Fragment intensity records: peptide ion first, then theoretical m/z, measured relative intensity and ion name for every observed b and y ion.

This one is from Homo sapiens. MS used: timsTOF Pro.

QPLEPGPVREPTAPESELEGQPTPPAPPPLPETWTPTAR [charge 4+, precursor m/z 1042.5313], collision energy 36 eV
- [444.26, 24] y(4)
- [468.25, 28] b(4)
- [529.77, 34] y(9)(2+)
- [545.30, 12] y(5)
- [651.35, 26] b(12)(2+)
- [683.36, 41] y(12)(2+)
- [686.86, 34] b(13)(2+)
- [731.38, 24] y(6)
- [731.89, 100] y(13)(2+)
- [864.46, 59] y(16)(2+)
- [907.95, 40] b(17)(2+)
- [914.98, 36] y(17)(2+)
- [961.47, 33] y(8)
- [963.51, 73] y(18)(2+)
- [1029.01, 31] b(19)(2+)
- [1057.52, 39] b(20)(2+)
- [1058.53, 33] y(9)
- [1120.57, 15] y(21)(2+)
- [1121.55, 18] b(21)(2+)
- [1220.60, 23] b(23)(2+)
- [1462.77, 8] y(13)

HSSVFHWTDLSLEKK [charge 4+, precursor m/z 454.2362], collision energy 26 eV
- [225.10, 64] b(2)
- [275.21, 53] y(2)
- [404.25, 43] y(3)
- [411.20, 31] b(4)
- [441.21, 100] b(7)(2+)
- [491.73, 59] b(8)(2+)
- [517.33, 46] y(4)
- [549.24, 56] b(9)(2+)
- [558.27, 58] b(5)
- [604.37, 28] y(5)
- [695.33, 42] b(6)
- [702.37, 14] y(11)(2+)
- [717.45, 50] y(6)
- [832.48, 57] y(7)
- [881.41, 13] b(7)
- [933.53, 33] y(8)

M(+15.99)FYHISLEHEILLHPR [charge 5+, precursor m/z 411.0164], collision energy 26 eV
- [272.17, 87] y(2)
- [409.23, 45] y(3)
- [458.17, 52] b(3)
- [507.80, 100] y(8)(2+)
- [522.31, 61] y(4)
- [635.40, 55] y(5)
- [748.48, 46] y(6)
- [877.53, 20] y(7)

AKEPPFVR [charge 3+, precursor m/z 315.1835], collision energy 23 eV
- [274.19, 100] y(2)
- [329.18, 72] b(3)
- [421.26, 98] y(3)
- [426.23, 88] b(4)
- [518.31, 38] y(4)
- [744.40, 56] y(6)

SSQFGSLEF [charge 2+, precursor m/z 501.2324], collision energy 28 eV
- [303.13, 96] b(3)
- [450.20, 41] b(4)
- [507.22, 62] b(5)
- [552.27, 100] y(5)
- [594.25, 40] b(6)
- [707.34, 45] b(7)

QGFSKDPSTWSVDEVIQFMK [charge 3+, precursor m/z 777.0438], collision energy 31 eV
- [553.28, 54] y(4)
- [611.28, 93] b(11)(2+)
- [666.36, 100] y(5)
- [847.39, 91] b(8)
- [894.48, 23] y(7)
- [1009.50, 36] y(8)

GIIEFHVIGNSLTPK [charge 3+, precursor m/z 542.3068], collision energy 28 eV
- [244.17, 40] y(2)
- [345.21, 43] y(3)
- [413.24, 37] b(4)
- [455.26, 29] b(8)(2+)
- [533.31, 74] y(10)(2+)
- [545.33, 28] y(5)
- [606.84, 26] y(11)(2+)
- [659.37, 14] y(6)
- [671.36, 68] y(12)(2+)
- [697.37, 38] b(6)
- [716.39, 58] y(7)
- [727.90, 100] y(13)(2+)
- [829.48, 49] y(8)
- [928.55, 35] y(9)
- [1065.61, 29] y(10)
- [1212.67, 16] y(11)

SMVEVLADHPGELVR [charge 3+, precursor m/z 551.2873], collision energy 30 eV
- [219.08, 71] b(2)
- [318.15, 42] b(3)
- [387.27, 43] y(3)
- [404.23, 46] y(7)(2+)
- [461.74, 46] y(8)(2+)
- [497.26, 35] y(9)(2+)
- [516.31, 44] y(4)
- [553.80, 62] y(10)(2+)
- [573.34, 36] y(5)
- [603.34, 57] y(11)(2+)
- [667.86, 16] y(12)(2+)
- [670.39, 100] y(6)
- [717.39, 42] y(13)(2+)
- [730.38, 63] b(7)
- [807.45, 58] y(7)
- [922.47, 38] y(8)
- [993.51, 49] y(9)

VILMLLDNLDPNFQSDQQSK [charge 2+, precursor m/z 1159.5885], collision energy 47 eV
- [234.14, 56] y(2)
- [326.24, 77] b(3)
- [362.20, 8] y(3)
- [457.28, 37] b(4)
- [570.37, 60] b(5)
- [605.29, 44] y(5)
- [683.45, 33] b(6)
- [692.32, 100] y(6)
- [798.48, 60] b(7)
- [820.38, 44] y(7)
- [912.52, 34] b(8)
- [1025.61, 28] b(9)
- [1140.63, 34] b(10)
- [1178.54, 15] y(10)
- [1293.57, 15] y(11)
- [1351.73, 7] b(12)

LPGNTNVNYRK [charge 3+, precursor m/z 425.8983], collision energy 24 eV
- [382.21, 58] b(4)
- [447.74, 92] y(7)(2+)
- [466.28, 58] y(3)
- [483.26, 42] b(5)
- [533.28, 100] y(9)(2+)
- [580.32, 62] y(4)
- [581.80, 77] y(10)(2+)
- [597.30, 57] b(6)
- [679.39, 52] y(5)
- [793.43, 41] y(6)
- [894.48, 55] y(7)
- [1008.52, 59] y(8)
- [1065.54, 43] y(9)

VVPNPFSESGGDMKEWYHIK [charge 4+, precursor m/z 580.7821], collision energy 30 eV
- [260.20, 100] y(2)
- [397.26, 58] y(3)
- [507.29, 57] b(5)
- [560.32, 20] y(4)
- [567.79, 81] y(8)(2+)
- [682.33, 53] y(11)(2+)
- [725.84, 86] y(12)(2+)
- [746.40, 28] y(5)
- [833.88, 88] y(14)(2+)
- [875.44, 60] y(6)
- [955.94, 97] y(16)(2+)
- [1134.58, 18] y(8)

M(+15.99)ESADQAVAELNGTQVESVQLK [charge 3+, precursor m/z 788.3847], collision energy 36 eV
- [364.12, 67] b(3)
- [435.15, 25] b(4)
- [487.32, 52] y(4)
- [550.18, 64] b(5)
- [574.36, 48] y(5)
- [601.82, 100] y(11)(2+)
- [678.24, 16] b(6)
- [703.40, 47] y(6)
- [749.28, 29] b(7)
- [802.47, 11] y(7)
- [848.35, 69] b(8)
- [919.38, 50] b(9)
- [930.53, 53] y(8)
- [1031.57, 19] y(9)
- [1048.43, 16] b(10)
- [1088.59, 56] y(10)
- [1202.64, 55] y(11)